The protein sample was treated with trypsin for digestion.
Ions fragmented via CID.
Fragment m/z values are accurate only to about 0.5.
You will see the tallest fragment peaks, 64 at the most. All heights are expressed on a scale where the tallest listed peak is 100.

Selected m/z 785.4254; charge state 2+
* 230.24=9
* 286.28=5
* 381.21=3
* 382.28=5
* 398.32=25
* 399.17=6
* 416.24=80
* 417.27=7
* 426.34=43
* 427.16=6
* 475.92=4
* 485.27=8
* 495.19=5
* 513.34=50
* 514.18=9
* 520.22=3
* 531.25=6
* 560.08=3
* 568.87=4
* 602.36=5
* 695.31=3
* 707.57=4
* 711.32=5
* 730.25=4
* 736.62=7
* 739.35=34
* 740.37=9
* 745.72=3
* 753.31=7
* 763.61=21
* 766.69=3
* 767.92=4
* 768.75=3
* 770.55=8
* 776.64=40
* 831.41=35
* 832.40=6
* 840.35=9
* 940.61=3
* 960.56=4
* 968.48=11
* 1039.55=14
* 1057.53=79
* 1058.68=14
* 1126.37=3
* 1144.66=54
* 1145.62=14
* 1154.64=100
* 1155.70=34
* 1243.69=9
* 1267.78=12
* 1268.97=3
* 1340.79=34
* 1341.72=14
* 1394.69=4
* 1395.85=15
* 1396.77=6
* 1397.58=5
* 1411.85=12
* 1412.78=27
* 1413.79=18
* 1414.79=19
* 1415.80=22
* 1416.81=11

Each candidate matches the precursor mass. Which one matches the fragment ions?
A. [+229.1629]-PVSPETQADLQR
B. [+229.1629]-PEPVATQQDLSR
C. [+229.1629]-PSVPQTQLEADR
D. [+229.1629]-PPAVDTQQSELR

A, which is [+229.1629]-PVSPETQADLQR.

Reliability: very high, 99%
Peak annotations: 416.24: y3; 531.25: y4; 602.36: y5; 831.41: y7; 960.56: y8; 1057.53: y9; 1144.66: y10; 1243.69: y11; 426.34: b2; 513.34: b3; 739.35: b5; 840.35: b6; 968.48: b7; 1039.55: b8; 1154.64: b9; 1267.78: b10; 1395.85: b11; 286.28: y2-NH3; 495.19: b3-H2O; 398.32: a2; 485.27: a3; 940.61: a7; 776.64: parent-H2O^2; 417.27: y3 isotope; 427.16: b2 isotope; 514.18: b3 isotope; 740.37: b5 isotope; 832.40: y7 isotope; 1058.68: y9 isotope; 1145.62: y10 isotope; 1155.70: b9 isotope; 1268.97: b10 isotope; 1396.77: b11 isotope